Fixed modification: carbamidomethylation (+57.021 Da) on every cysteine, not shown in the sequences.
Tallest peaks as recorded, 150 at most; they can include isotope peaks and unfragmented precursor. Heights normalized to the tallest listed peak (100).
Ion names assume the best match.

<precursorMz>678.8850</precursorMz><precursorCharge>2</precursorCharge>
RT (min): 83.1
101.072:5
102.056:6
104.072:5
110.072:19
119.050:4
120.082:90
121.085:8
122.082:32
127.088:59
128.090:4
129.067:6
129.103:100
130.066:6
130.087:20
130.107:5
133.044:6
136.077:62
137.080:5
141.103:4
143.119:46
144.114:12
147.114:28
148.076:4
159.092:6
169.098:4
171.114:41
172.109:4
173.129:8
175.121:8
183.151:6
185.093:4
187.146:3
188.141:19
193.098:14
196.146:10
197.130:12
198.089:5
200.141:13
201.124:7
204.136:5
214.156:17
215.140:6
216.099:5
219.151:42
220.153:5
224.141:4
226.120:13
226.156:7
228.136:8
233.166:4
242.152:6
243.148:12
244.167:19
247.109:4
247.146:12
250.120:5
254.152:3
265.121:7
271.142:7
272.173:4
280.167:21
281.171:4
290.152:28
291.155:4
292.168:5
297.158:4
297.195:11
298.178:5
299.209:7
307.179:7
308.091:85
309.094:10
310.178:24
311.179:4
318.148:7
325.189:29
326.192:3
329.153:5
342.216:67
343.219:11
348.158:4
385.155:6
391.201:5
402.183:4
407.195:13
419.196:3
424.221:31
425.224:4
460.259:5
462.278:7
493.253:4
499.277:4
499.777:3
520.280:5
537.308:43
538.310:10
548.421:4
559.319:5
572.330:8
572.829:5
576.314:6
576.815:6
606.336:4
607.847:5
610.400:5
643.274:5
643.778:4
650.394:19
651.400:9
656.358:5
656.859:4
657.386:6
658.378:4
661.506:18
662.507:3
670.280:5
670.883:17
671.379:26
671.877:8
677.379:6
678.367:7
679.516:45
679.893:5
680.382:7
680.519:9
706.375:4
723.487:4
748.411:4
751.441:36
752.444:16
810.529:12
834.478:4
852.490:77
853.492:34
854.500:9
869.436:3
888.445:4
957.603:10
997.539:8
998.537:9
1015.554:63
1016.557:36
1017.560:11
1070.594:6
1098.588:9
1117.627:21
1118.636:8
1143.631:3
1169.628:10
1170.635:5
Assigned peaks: y1-H2O at 129.10, y7 at 852.49, b3 at 342.22, y8 at 1015.55, immonium Y at 136.08, a2 at 143.12, y4 at 537.31, b2 at 171.11, y6 at 751.44, y8 isotope at 1016.56, y7 isotope at 853.49, y3 at 424.22, b3-NH3 at 325.19, y1 at 147.11, y2 at 310.18, y1-NH3 at 130.09, y5 at 650.39, y6 isotope at 752.44, y3-NH3 at 407.20, y8 2nd isotope at 1017.56, b3 isotope at 343.22, y4 isotope at 538.31, y9-NH3 at 1169.63, y7 2nd isotope at 854.50, y8-NH3 at 998.54, y5 isotope at 651.40, y8-H2O at 997.54, internal-LNY at 391.20, y9-NH3 isotope at 1170.64, immonium Y isotope at 137.08, y1-H2O isotope at 130.11, y2-H2O at 292.17, y4-NH3 at 520.28, y3 isotope at 425.22, y2 isotope at 311.18, y7-H2O at 834.48, y8-H2O++ at 499.28, y8-H2O++ isotope at 499.78, b3-NH3 isotope at 326.19
Interpretation: VAK(carb)YTTILNYK
Posterior probability: 0.70
Lower-ranked matches: (carb)-VAKYTTILNYK - 0.15
The fragments leave the site open.
Observed mass: 1355.755 Da

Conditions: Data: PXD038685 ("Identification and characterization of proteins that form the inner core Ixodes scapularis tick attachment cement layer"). Organisms in this study: Ixodes scapularis and Oryctolagus cuniculus. Conditions of this sample: extract: urea protein extract, trypsin digest. Proteolysis: trypsin. Mass spectrometer: Q Exactive HF.